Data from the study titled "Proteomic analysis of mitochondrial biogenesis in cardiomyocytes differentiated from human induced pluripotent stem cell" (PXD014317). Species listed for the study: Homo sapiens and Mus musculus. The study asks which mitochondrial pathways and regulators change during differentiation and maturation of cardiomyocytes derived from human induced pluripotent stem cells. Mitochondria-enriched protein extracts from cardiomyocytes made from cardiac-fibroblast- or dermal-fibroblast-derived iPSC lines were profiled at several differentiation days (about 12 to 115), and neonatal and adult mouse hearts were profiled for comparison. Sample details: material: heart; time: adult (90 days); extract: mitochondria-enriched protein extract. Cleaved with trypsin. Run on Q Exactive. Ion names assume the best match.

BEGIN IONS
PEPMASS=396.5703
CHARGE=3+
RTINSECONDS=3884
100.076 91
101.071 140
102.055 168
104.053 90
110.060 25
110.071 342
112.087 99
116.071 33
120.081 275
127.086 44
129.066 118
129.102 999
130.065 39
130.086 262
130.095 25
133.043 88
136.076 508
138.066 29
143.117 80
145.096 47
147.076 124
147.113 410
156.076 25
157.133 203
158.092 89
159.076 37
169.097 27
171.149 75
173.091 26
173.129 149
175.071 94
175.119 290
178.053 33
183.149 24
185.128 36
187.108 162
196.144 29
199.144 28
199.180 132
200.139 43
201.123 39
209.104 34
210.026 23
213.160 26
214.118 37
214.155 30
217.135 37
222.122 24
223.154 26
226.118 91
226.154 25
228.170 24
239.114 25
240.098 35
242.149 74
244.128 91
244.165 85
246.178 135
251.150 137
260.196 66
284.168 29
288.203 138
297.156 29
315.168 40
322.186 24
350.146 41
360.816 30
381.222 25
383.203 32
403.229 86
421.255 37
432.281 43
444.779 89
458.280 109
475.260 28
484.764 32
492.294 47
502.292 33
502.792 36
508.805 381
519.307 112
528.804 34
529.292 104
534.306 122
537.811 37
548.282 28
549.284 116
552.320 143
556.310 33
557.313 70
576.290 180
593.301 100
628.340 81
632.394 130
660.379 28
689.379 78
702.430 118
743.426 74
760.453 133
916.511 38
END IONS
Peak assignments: y1 = 147.113; y2 = 246.178; y3^2 = 173.129; y4 = 432.281; y5 = 519.307; y6 = 632.394; y7 = 760.453; y8^2 = 444.779; y9^2 = 502.292; y10^2 = 537.811; b2 = 185.128; b5 = 556.310; y1-H2O = 129.102; y1-NH3 = 130.086; y2-H2O = 228.170; y7-NH3 = 743.426; y10-H2O^2 = 528.804; y10-NH3^2 = 529.292; a2 = 157.133; internal-ADK = 315.168; imm(Q) = 101.071; y9^2 M+1 = 502.792
Candidates, best first:
* LADKQLSSVVK | almost certain
Molecular formula: C52H94N14O17 | Error: -2.6 ppm | Backbone bonds with an ion: 10 of 10 | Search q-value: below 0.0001 | Protein match: sn-1-specific diacylglycerol lipase ABHD11 (Abhd11, Q8K4F5) | Location: 193-203 | Organism: Mus musculus | Neutral mass: 1186.689 Da | Residues whose order the peaks leave open: none